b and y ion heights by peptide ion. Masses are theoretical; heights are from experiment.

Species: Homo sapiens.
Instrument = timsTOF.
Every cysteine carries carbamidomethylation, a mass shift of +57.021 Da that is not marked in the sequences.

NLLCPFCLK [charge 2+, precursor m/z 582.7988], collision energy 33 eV
	664.35  100 = y5
	937.46  48 = y7
	567.30  44 = y4
	824.38  27 = y6
	341.22  22 = b3
	420.23  20 = y3

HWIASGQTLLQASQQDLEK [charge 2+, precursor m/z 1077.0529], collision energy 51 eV
	504.27  100 = y4
	1235.65  88 = b11
	1272.68  76 = y11
	595.30  71 = b5
	847.42  67 = y7
	881.43  67 = b8
	780.38  66 = b7
	1046.51  65 = y9
	324.15  59 = b2
	508.27  56 = b4
	760.38  55 = y6
	918.45  32 = y8
	994.51  19 = b9
	437.23  10 = b3

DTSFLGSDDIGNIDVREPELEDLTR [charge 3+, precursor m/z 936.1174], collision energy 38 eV
	564.27  100 = b5
	678.86  94 = y11²⁺
	792.92  84 = y13²⁺
	878.45  83 = y15²⁺
	1122.04  81 = y20²⁺
	451.18  75 = b4
	621.29  75 = b6
	736.37  75 = y12²⁺
	1178.58  70 = y21²⁺
	1030.97  68 = b19²⁺
	934.99  62 = y16²⁺
	823.35  60 = b8
	708.32  58 = b7
	938.37  56 = b9
	1252.12  55 = y22²⁺
	849.94  53 = y14²⁺
	304.11  50 = b3
	992.50  50 = y17²⁺
	1093.53  29 = y19²⁺
	1051.46  27 = b10
	1335.61  26 = b13

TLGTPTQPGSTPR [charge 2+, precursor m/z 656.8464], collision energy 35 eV
	614.33  100 = y6
	940.48  97 = y9
	940.47  79 = b10
	843.43  37 = y8
	742.38  28 = y7
	272.16  25 = b3
	460.25  24 = y4
	699.37  23 = b7
	272.17  23 = y2
	1041.53  21 = y10
	215.14  21 = b2
	1098.55  18 = y11
	373.21  18 = b4
	517.27  18 = y5
	373.22  17 = y3
	571.31  16 = b6
	470.26  11 = b5
	853.44  11 = b9
	1041.52  7 = b11

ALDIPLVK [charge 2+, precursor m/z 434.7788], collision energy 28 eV
	456.32  100 = y4
	684.43  56 = y6
	359.27  33 = y3
	300.16  31 = b3
	246.18  29 = y2
	569.40  29 = y5
	797.51  28 = y7